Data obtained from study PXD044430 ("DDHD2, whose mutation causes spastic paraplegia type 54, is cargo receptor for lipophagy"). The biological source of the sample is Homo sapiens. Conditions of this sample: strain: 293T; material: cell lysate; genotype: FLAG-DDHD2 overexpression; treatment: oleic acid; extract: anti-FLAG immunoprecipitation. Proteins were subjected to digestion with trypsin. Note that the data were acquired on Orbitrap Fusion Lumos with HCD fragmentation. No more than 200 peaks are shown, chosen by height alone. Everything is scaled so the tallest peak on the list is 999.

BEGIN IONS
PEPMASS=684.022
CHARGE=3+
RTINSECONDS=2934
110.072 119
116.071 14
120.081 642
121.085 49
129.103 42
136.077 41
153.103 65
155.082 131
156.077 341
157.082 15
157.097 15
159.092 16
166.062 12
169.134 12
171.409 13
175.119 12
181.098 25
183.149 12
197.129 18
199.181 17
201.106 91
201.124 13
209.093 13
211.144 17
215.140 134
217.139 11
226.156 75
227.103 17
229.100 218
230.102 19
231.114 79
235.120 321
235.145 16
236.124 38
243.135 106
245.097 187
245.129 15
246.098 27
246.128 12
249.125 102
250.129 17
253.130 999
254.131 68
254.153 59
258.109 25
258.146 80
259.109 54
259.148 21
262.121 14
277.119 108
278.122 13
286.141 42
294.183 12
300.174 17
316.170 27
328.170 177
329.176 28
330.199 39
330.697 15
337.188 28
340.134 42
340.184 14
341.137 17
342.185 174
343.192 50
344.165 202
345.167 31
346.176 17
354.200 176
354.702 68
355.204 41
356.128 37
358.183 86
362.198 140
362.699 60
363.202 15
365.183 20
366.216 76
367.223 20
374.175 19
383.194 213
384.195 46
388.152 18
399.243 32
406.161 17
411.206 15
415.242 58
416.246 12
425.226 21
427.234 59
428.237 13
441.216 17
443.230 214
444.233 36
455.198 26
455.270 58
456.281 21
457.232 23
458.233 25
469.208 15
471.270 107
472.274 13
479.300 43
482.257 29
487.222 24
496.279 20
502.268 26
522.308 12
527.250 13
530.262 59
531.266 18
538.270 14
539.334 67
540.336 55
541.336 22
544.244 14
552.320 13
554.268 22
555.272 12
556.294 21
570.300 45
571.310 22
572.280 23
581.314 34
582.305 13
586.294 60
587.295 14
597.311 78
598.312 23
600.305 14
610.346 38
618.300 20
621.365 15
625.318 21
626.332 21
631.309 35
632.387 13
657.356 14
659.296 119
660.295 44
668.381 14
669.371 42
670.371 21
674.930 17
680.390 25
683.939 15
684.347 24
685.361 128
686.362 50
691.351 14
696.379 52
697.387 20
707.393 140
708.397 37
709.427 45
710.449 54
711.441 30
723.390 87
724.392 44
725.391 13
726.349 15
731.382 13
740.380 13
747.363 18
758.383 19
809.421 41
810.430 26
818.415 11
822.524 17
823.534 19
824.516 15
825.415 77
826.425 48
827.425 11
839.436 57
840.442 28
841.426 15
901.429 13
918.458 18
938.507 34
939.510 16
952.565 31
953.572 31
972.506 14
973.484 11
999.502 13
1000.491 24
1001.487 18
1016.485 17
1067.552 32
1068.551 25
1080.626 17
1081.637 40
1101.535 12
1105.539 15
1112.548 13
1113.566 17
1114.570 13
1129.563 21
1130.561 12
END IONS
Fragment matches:
y1 156.077
y2 253.130
y3 366.216
y4 479.300
y5 610.346
y6 707.393
y6++ 354.200
y9 1112.548
b2 243.135
b3 340.184
b4 487.222
b5 586.294
b8 839.436
b9 938.507
b10 1067.552
y2-H2O 235.120
y10-H2O++ 597.311
b6-CH4SO 621.365
a2 215.140
internal-VPG 254.153
internal-GVE 286.141
internal-PML 342.185
internal-PM[+15.9949]V 344.165
internal-FEP 374.175
internal-PGVE 383.194
internal-EFE-H2O 388.152
internal-EFE 406.161
internal-PMLI 455.270
internal-PGVEF 530.262
internal-PMLIP 552.320
immonium H 110.072
immonium F 120.081
immonium F 13C 121.085
y1 13C 157.082
y2-H2O 13C 236.124
y2 13C 254.131
internal-PML 13C 343.192
internal-PM[+15.9949]V 13C 345.167
y6++ 13C 354.702
y6++ 13C2 355.204
y3 13C 367.223
internal-PGVE 13C 384.195
internal-PGVEF 13C 531.266
b5 13C 587.295
y6 13C 708.397
b8 13C 840.442
b9 13C 939.510
b10 13C 1068.551
Sequence: IEPM[+15.9949]VVPGVEFEPMLIPH - fairly high; else IEPMVVP[+15.9949]GVEFEPMLIPH - very low
Mods: oxidation on M4; Elemental formula: C95H148N20O26S2; Backbone bonds with an ion: 13 of 17; Source protein: Triacylglycerol hydrolase DDHD2 (DDHD2, O94830); Protein positions: 547-564; Measured neutral mass: 2049.044 Da